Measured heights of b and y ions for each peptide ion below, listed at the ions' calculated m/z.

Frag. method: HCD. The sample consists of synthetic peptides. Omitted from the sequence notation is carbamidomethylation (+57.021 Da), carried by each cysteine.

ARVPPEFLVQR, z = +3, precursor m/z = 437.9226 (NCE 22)
175.119	7	y1
201.627	5	y3++
212.637	11	b4++
228.146	2	b2
258.169	13	y4++
261.163	19	b5++
303.178	29	y2
325.685	16	b6++
327.214	29	b3
331.703	19	y5++
399.219	29	b7++
402.246	100	y3
424.267	9	b4
444.751	1	y7++
455.761	12	b8++
493.277	4	y8++
505.295	2	b9++
515.330	69	y4
650.362	81	b6
662.398	50	y5
791.441	8	y6
797.430	54	b7
888.494	2	y7
910.515	8	b8

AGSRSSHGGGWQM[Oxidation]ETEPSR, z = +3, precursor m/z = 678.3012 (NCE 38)
129.066	4	b2
175.119	22	y1
262.151	3	y2
359.204	100	y3
370.675	23	b8++
372.199	7	b4
399.186	45	b9++
427.697	58	b10++
488.246	25	y4
520.736	21	b11++
546.263	18	b6
584.766	40	b12++
589.294	49	y5
658.283	6	b13++
683.322	35	b7
718.337	39	y6
740.343	12	b8
744.320	4	y13++
797.365	10	b9
854.386	36	b10
865.372	19	y7
993.431	10	y8
1040.466	14	b11
1168.524	4	b12

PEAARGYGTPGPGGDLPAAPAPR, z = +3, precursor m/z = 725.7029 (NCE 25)
220.634	1	y4++
227.103	5	b2
272.172	2	y2
298.140	1	b3
340.198	33	y7++
343.209	1	y3
396.740	4	y8++
440.262	18	y4
452.220	6	b9++
500.746	3	b10++
511.299	7	y5
525.278	2	b5
529.257	8	b11++
559.801	35	y12++
577.783	3	b12++
582.336	6	y6
588.312	3	y13++
606.294	9	b13++
634.805	5	b14++
636.838	96	y14++
679.389	100	y7
687.362	2	y15++
692.318	49	b15++
745.363	4	b7
748.860	42	b16++
792.473	11	y8
797.386	2	b17++
802.384	2	b8
832.905	3	b18++
868.424	5	b19++
903.432	46	b9
907.500	6	y9
939.484	1	y20++
964.521	5	y10
975.003	7	y21++
1021.543	6	y11
1039.524	3	y22++
1057.506	20	b11
1118.595	5	y12
1175.617	6	y13
1272.670	3	y14
1383.629	6	b15
1496.713	8	b16

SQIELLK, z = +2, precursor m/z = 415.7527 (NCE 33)
147.113	50	y1
216.098	78	b2
260.197	40	y2
329.182	5	b3
373.281	30	y3
458.225	4	b4
502.324	34	y4
571.309	3	b5
615.408	100	y5
743.466	4	y6

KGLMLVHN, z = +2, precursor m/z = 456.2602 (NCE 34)
133.061	23	y1
186.124	7	b2
270.120	100	y2
299.208	8	b3
369.188	18	y3
390.233	13	b7++
430.248	7	b4
482.272	12	y4
543.332	14	b5
613.313	14	y5
642.401	38	b6
726.397	7	y6
779.460	4	b7
783.418	29	y7

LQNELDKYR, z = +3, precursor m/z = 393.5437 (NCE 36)
175.119	62	y1
242.150	9	b2
291.156	4	y4++
338.182	58	y2
347.698	9	y5++
356.193	2	b3
412.219	3	y6++
466.277	100	y3
469.241	3	y7++
581.304	90	y4
694.388	58	y5
823.431	31	y6
937.474	10	y7

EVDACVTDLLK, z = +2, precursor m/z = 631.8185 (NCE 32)
147.113	33	y1
229.118	33	b2
260.197	30	y2
295.181	1	y5++
344.145	15	b3
373.281	31	y3
415.182	5	b4
424.731	24	y7++
460.250	4	y8++
488.308	27	y4
575.213	3	b5
589.356	100	y5
688.424	90	y6
775.329	12	b7
848.455	87	y7
890.356	1	b8
919.492	36	y8
1034.519	95	y9
1133.587	2	y10

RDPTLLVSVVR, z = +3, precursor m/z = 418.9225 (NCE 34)
175.119	25	y1
235.622	1	b4++
272.135	22	b2
274.187	12	y2
369.188	2	b3
373.256	15	y3
460.288	100	y4
470.236	33	b4
559.356	70	y5
583.320	83	b5
672.440	18	y6
696.404	42	b6
785.524	2	y7
795.472	1	b7

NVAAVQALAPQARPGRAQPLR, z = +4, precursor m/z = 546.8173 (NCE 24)
175.119	1	y1
214.119	16	b2
257.161	1	y4++
285.156	9	b3
356.193	8	b4
449.597	4	y12+++
455.261	4	b5
473.276	5	y13+++
510.971	10	y14+++
534.650	15	y15+++
577.336	35	y16+++
583.320	1	b6
610.359	24	y17+++
634.038	30	y18+++
654.357	2	b7
657.717	100	y19+++
694.394	9	b14++
709.410	1	y13++

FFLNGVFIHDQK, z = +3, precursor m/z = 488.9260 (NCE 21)
147.113	1	y1
264.132	1	y4++
275.171	9	y2
295.144	30	b2
320.674	1	y5++
390.198	2	y3
394.208	3	y6++
408.228	3	b3
443.743	1	y7++
472.253	8	y8++
522.271	1	b4
527.257	5	y4
529.275	25	y9++
538.290	1	b9++
579.293	1	b5
585.817	100	y10++
595.803	4	b10++
640.341	3	y5
659.351	23	y11++
678.361	1	b6
787.410	7	y6
825.429	1	b7
886.478	1	y7
938.513	1	b8
943.500	2	y8
1057.542	1	y9

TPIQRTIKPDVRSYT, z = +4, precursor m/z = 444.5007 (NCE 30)
120.066	13	y1
199.108	4	b2
283.129	1	y2
298.679	3	b5++
312.192	1	b3
349.203	1	b6++
440.250	3	b4
445.917	1	y11+++
469.281	1	b12+++
469.793	1	b8++
483.256	6	y8++
488.604	14	y12+++
498.291	2	b13+++
526.298	53	y13+++
552.646	5	b14+++
558.649	100	y14+++
575.833	1	b10++
590.322	1	y10++
596.352	3	b5
625.330	21	y5
668.373	2	y11++
732.402	13	y12++
740.357	6	y6
788.944	7	y13++
810.483	1	b7
828.465	1	b14++
837.410	30	y7
965.505	2	y8

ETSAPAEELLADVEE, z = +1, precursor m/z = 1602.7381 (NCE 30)
277.103	10	y2
389.167	16	b4
557.257	16	b6
675.320	19	y6
686.299	42	b7
788.404	17	y7
815.342	64	b8
928.426	100	b9
1041.510	41	b10
1112.547	14	b11
1214.579	27	y11
1227.574	32	b12